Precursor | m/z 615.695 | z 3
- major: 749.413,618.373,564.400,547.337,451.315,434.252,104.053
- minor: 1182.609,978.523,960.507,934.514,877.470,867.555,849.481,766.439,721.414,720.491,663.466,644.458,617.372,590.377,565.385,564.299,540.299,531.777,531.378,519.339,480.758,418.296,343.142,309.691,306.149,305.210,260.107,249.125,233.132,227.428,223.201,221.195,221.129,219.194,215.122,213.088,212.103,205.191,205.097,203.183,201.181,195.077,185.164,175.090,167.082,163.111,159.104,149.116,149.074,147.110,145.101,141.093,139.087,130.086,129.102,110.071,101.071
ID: [iTRAQ8plex]-ELAMQTFGVLK[iTRAQ8plex] (confidence 99%)
Chemical formula: C70[13C]14H141N19[15N]2O22S | Calculated monoisotopic mass: 1844.0691 Da | Explained intensity: 66% | Backbone bonds with an ion: 10 of 10 | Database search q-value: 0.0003 | Observed mass: 1844.063 Da
Peak labels:
m/z 101.071: immonium Q
m/z 104.053: immonium M
m/z 205.097: internal FG
m/z 260.107: internal MQ
m/z 305.210: tag ion
m/z 434.252: b1
m/z 451.315: y1
m/z 519.339: a2
m/z 547.337: b2
m/z 564.400: y2
m/z 590.377: a3
m/z 618.373: b3
m/z 663.466: y3
m/z 720.491: y4
m/z 721.414: a4
m/z 749.413: b4
m/z 849.481: a5
m/z 867.555: y5
m/z 877.470: b5
m/z 960.507: b6-18
m/z 978.523: b6
m/z 1182.609: b8

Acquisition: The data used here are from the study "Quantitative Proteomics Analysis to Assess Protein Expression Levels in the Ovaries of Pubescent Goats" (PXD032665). Source organism: Capra hircus. The sample: strain: Anhui white goat; material: ovary; itraq mix: prepubertal and pubertal ovaries. Peptides were generated by digestion with trypsin. Spectrometer: Q Exactive HF.